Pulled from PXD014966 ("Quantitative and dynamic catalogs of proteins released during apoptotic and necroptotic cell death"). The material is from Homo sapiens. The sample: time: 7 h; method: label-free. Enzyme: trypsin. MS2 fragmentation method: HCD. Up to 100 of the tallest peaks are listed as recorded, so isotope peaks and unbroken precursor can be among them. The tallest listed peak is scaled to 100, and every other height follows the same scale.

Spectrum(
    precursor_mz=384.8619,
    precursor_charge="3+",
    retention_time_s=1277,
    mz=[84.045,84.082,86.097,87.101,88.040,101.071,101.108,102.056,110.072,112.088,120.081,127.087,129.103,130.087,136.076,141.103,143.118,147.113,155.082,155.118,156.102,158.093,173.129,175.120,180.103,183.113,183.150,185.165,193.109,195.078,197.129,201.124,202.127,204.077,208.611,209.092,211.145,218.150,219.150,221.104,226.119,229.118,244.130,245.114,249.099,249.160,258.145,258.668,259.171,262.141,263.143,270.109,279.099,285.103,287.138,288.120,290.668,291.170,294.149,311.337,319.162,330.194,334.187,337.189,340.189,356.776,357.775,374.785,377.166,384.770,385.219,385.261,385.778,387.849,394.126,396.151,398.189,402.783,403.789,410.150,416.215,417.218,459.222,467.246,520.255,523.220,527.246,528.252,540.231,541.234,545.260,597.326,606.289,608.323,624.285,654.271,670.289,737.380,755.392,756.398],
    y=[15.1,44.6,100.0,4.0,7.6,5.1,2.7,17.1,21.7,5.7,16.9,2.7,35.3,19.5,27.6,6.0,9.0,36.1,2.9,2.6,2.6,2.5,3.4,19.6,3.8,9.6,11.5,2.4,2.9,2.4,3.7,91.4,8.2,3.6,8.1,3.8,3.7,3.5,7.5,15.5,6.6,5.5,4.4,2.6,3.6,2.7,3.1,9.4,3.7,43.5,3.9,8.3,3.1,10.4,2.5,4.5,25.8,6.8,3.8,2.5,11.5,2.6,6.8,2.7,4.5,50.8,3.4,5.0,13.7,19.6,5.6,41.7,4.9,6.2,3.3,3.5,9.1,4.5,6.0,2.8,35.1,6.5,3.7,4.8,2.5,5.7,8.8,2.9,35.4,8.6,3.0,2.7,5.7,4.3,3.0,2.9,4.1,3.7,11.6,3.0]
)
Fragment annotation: y1 +K at 147.113 | y2 +D at 262.141 | y3 +G at 319.162 | y4 +P at 416.215 | y4(2+) at 208.611 | y5 +E at 545.260 | y7 +PI at 755.392 | y9(2+) +M[Oxidation]H at 520.255 | b3 +LM[Oxidation]H at 398.189 | b5 +PI at 608.323 | y1-18 at 129.103 | y1-17 at 130.087 | y2-18 at 244.130 | y2-17 at 245.114 | y5-18 at 527.246 | b2-64 at 197.129 | b3-64 at 334.187 | int PGD at 270.109 | int PIE at 340.189 | immonium E-18 at 84.045 | immonium K-17 at 84.082 | immonium L/I at 86.097 | immonium D at 88.040 | immonium K at 101.108 | immonium E at 102.056 | immonium H at 110.072 | immonium L/I+i at 87.101 | y2+i at 263.143 | y4+i at 417.218 | y5-18+i at 528.252 | y7+i at 756.398
Assignment: LM[Oxidation]HPIEPGDK
Match confidence: 0.99
PTMs: oxidation on M2
Calculated mass: 1151.5645 Da
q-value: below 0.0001
Source protein: Differentially expressed in FDCP 6 homolog (DEF6, Q9H4E7)
Position in protein: 550-559
Order taken from the database: M2-H3, P4-I5